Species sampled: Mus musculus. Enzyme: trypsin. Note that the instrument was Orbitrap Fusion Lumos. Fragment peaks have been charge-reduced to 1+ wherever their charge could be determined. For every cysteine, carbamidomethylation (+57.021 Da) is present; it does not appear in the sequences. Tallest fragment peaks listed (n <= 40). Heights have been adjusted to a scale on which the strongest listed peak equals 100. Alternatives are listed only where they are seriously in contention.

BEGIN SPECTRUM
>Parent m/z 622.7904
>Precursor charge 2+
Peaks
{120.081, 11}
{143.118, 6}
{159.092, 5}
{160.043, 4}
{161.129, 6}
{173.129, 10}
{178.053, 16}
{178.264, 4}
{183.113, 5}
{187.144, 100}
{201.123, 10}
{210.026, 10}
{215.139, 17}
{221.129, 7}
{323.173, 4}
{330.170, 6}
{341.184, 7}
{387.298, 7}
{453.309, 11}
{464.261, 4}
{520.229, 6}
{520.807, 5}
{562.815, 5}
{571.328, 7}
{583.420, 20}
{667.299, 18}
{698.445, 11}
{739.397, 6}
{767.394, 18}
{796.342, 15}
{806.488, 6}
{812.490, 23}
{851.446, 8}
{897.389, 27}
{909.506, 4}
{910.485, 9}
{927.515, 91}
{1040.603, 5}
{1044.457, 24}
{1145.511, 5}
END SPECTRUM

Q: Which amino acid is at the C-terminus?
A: The residue is arginine (R).

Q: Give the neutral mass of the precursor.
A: First m/z − 1.00728, then × 2: 1243.566 Da.

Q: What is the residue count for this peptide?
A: Number of residues: 10.

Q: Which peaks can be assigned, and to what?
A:
520.229: y4
667.299: y5 +F
796.342: y6 +E
897.389: y7 +T
1044.457: y8 +F
1145.511: y9 +T
201.123: b2 +VT
183.113: b2-H2O
173.129: a2
120.081: immonium F

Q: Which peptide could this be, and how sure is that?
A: VTFTEFCQGR, probability 99%

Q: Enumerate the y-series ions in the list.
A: y4, y5, y6, y7, y8 and y9.